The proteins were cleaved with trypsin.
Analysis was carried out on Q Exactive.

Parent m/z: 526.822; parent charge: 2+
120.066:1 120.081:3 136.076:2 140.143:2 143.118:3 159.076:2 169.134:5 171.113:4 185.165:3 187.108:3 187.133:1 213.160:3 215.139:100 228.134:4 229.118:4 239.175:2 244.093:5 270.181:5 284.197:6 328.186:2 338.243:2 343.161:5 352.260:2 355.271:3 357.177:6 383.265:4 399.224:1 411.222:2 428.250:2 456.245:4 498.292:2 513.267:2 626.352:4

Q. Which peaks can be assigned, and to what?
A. 215.139: y2, 171.113: b2, 284.197: b3, 383.265: b4, 626.352: b6, 143.118: a2, 355.271: a4, 185.165: internal-LV-CO, 213.160: internal-LV, 228.134: internal-VQ, 229.118: internal-DL, 244.093: internal-QD, 270.181: internal-GLV, 328.186: internal-DLV, 343.161: internal-VQD, 357.177: internal-QDL, 456.245: internal-LVQD

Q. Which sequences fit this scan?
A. {"IGLVQDLVPV": "very strong"}

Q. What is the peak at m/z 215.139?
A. Assignment for m/z 215.139: y2, i.e. the last 2 residues (PV), charge 1+.

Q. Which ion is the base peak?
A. mz=215.139; ion=y2; description=the last 2 residues (PV), charge 1+

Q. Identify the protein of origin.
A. Chaperonin GroEL (groEL, P22879), residues 226 to 235 (not unique: other genes encoding it, 1).